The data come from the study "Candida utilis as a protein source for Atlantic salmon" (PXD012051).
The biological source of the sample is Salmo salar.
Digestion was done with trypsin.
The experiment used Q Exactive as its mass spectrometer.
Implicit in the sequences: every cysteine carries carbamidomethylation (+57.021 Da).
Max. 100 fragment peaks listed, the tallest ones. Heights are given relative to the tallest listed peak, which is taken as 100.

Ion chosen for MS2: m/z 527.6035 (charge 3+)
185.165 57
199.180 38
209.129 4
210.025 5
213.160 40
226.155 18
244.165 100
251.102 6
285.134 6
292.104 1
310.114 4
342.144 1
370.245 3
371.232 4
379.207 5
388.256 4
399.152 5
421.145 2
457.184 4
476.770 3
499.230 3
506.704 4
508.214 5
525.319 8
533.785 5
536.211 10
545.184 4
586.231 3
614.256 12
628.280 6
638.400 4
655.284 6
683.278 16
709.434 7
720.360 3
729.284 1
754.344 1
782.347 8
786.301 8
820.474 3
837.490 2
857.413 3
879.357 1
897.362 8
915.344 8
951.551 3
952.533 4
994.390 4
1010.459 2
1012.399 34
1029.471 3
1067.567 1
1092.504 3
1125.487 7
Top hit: LVIPEGDHFVDDPK
Conf.: 80%
Fragment ions: y_2 244.17 | y_6 720.36 | y_7 857.41 | y_9 1029.47 | y_11 2+ 628.28 | b_2 213.16 | y_2-H2O 226.16 | y_4-NH3 457.18 | a_2 185.17 | int. HF 285.13 | int. GDH 310.11 | int. PEGD 399.15 | int. DHFV 499.23 | int. PEGDH 536.21 | int. PEGDHF 683.28